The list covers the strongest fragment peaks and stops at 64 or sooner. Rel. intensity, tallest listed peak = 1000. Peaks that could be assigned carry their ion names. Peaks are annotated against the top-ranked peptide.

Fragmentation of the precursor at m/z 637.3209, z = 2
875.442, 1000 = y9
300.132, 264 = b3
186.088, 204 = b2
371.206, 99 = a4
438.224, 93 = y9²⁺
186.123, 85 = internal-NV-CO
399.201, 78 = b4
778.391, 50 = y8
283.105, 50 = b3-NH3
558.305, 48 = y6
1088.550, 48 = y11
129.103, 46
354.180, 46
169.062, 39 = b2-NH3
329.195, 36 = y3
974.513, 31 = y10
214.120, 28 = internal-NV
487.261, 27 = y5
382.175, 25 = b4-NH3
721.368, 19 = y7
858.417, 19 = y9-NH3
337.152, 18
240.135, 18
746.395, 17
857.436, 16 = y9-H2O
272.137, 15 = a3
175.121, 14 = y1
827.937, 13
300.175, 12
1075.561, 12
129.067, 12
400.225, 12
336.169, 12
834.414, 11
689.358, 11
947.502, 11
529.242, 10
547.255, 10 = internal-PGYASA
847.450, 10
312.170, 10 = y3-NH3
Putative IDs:
* GQNVPGYASAPGR (confidence 0.99)
Modifications: none
Molecular formula: C54H84N18O18
Explained intensity: 89%
From protein: Af2391 predicted (DEACI_1023, A0A8S0X3Y9)
Species: Acididesulfobacillus acetoxydans
Precursor neutral mass: 1272.627 Da
Termini: one end was not made by the enzyme
Stretches of unproven order: G1-Q2, S9-A10, P11-G12

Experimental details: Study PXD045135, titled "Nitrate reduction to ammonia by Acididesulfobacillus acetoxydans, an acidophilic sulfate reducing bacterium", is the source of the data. The sample is from Acididesulfobacillus acetoxydans. Sample conditions: strain: DSM 29876; material: cells; medium: anoxic basal medium with glycerol and yeast extract; time: mid-exponential phase; treatment: sulfate as electron acceptor (20 mM sulfate). The enzyme used for digestion was trypsin. How were the spectra acquired? On Orbitrap Exploris 480, using HCD.